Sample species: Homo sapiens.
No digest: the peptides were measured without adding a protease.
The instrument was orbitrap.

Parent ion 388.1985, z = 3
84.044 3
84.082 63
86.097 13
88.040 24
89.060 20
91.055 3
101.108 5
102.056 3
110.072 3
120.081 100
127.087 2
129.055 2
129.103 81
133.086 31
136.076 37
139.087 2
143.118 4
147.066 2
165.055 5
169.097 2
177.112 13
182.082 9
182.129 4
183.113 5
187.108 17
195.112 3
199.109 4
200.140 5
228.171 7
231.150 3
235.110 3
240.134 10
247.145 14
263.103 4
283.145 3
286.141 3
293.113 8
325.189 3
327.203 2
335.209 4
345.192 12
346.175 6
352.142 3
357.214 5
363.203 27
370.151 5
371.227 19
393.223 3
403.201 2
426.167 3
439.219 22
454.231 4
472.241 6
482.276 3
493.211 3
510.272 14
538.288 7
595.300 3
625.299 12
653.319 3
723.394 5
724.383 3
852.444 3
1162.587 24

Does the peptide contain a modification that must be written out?
No, none to report.

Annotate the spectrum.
{"y1": 182.08, "y3": 439.22, "y4": 538.29, "y5": 653.32, "b2": 200.14, "b3": 363.20, "b4": 510.27, "b5": 625.30, "y2-H2O": 293.11, "b2-H2O": 182.13, "b2-NH3": 183.11, "b3-H2O": 345.19, "b3-NH3": 346.18, "a1": 101.11, "a3": 335.21, "a4": 482.28, "precursor": 1162.59, "int(VKE)": 357.21, "int(YFD)": 426.17, "int(DVKE)": 472.24, "immonium E-H2O": 84.04, "immonium K-NH3": 84.08, "immonium D": 88.04, "immonium E": 102.06, "immonium F": 120.08, "immonium Y": 136.08}

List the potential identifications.
KAYFDVKEY
Assignment confidence: very high, 99%

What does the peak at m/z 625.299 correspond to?
m/z 625.299 is labelled b5, which refers to the first 5 residues (KAYFD), charge 1+.

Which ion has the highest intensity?
m/z 120.081 corresponds to immonium F, i.e. the immonium ion of phenylalanine.